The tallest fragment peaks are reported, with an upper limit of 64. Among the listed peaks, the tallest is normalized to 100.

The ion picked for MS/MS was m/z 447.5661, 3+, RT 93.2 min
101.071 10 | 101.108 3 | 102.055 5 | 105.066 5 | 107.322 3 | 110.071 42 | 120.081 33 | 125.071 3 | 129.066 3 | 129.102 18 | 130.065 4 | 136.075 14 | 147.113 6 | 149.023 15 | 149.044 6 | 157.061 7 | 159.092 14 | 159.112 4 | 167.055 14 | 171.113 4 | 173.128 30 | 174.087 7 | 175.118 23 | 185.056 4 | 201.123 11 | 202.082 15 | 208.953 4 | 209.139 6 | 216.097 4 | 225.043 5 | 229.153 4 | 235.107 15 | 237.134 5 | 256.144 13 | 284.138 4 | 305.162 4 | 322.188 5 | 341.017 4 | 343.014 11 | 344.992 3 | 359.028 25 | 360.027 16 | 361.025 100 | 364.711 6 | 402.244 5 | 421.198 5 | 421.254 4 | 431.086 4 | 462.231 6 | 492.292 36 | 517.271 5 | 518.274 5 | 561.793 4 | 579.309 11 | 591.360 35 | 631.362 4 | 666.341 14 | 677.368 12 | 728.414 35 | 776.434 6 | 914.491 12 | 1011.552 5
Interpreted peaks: 175.118 (y1 +R), 322.188 (y2 +F), 421.254 (y3 +V), 492.292 (y4 +A), 591.360 (y5 +V), 728.414 (y6 +H), 364.711 (y6 2+), 914.491 (y7 +W), 1011.552 (y8 +P), 202.082 (b2 +NS), 305.162 (y2-NH3), 561.793 (y9-NH3 2+), 185.056 (b2-NH3), 174.087 (a2), 421.198 (internal PWH), 101.071 (Imm-Q), 110.071 (Imm-H), 120.081 (Imm-F), 159.092 (Imm-W)
Candidate peptides: {"NSQPWHVAVFR": "high, 99%"}
PTMs: none; Theoretical neutral mass: 1339.6786 Da; Explained intensity: 40%; Cleavages seen: 9 of 10; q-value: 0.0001; Stretches of unproven order: N1-S2

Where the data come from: Proteolytic enzyme: trypsin. The instrument used was Q Exactive Plus.